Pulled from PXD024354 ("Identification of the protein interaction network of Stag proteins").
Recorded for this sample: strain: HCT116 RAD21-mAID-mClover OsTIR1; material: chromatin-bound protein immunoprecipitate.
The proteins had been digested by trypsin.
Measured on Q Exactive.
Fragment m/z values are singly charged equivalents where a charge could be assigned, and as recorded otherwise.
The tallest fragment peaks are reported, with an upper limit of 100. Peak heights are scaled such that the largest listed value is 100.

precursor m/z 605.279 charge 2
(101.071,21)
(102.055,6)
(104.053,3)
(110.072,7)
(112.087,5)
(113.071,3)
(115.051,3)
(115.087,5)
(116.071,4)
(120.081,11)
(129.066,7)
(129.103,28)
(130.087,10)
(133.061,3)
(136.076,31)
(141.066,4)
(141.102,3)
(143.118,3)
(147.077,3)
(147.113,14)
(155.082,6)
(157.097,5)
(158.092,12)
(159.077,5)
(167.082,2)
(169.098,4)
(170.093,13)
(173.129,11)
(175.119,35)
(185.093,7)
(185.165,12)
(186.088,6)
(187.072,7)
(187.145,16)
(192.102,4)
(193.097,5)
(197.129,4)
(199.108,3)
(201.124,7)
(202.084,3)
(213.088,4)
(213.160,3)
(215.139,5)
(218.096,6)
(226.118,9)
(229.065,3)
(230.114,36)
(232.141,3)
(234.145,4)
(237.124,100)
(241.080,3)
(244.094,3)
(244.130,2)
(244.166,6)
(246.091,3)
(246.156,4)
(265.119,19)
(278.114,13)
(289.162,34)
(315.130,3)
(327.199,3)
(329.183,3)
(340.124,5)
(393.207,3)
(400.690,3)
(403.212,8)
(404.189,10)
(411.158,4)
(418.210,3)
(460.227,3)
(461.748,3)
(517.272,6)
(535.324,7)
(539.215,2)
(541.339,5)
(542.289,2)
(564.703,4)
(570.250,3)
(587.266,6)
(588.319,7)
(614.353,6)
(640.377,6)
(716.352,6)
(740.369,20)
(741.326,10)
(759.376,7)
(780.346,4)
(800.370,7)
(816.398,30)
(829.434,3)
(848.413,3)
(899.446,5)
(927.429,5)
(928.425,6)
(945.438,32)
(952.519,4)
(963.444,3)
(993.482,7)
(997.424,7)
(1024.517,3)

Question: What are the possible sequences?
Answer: {"TYEGGNALDGGR": "high"}

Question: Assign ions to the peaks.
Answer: 175.119 = y(1); 232.141 = y(2); 289.162 = y(3); 404.189 = y(4); 517.272 = y(5); 759.376 = y(8); 816.398 = y(9); 945.438 = y(10); 265.119 = b(2); 158.092 = y(1)-17; 927.429 = y(10)-18; 237.124 = a(2); 244.094 = int EGG; 102.055 = immonium E; 112.087 = immonium R-17; 136.076 = immonium Y

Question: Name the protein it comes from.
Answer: Zinc finger protein 62 homolog (ZFP62, Q8NB50), residues 884 to 895.

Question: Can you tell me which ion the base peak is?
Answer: The peak at m/z 237.124 belongs to a(2), i.e. the first 2 residues (TY), charge 1+, minus CO.

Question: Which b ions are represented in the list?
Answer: b2.

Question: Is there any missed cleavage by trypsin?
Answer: Missed cleavages: none.